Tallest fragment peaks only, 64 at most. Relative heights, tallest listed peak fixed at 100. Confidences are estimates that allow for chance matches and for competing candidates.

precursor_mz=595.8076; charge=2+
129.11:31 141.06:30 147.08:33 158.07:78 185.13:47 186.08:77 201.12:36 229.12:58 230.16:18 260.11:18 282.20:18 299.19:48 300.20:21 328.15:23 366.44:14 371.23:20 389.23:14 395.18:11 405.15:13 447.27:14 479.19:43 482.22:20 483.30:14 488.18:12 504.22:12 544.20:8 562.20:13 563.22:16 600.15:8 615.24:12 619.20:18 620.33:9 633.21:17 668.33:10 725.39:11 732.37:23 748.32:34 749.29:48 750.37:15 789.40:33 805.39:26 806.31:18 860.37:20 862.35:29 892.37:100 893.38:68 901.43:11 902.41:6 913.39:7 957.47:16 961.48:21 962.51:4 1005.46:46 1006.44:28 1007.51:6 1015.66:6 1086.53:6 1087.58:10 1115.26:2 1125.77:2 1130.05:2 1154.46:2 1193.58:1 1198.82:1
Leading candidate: NALSGEMVELK
Confidence: 99%
Mods: none
Calculated mass: 1189.6013 Da
Error: -0.5 ppm
Explained intensity: 49%
Backbone bonds with an ion: 9 of 10
Protein's organism: Xenopus laevis
Measured neutral mass: 1189.601 Da
Residues whose order the peaks leave open: N1-A2
Matched peaks:
147.08	y1
260.11	y2
389.23	y3
488.18	y4
619.20	y5
748.32	y6
805.39	y7
892.37	y8
1005.46	y9
186.08	b2
299.19	b3
129.11	y1-H2O
371.23	y3-H2O
282.20	b3-NH3
913.39	b9-H2O
158.07	a2
544.20	a6
620.33	y5 iso1
806.31	y7 iso1
893.38	y8 iso1
1006.44	y9 iso1

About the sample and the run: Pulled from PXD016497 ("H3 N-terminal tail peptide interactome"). Taxon: Xenopus laevis. Sample conditions: material: egg extract; extract: biotinylated H3.3 N-terminal tail peptide pull-down, streptavidin beads. enzyme=trypsin. Fragmentation by HCD; spectra measured on Orbitrap Fusion. Fragment masses are of low resolution, good to about 0.5 m/z.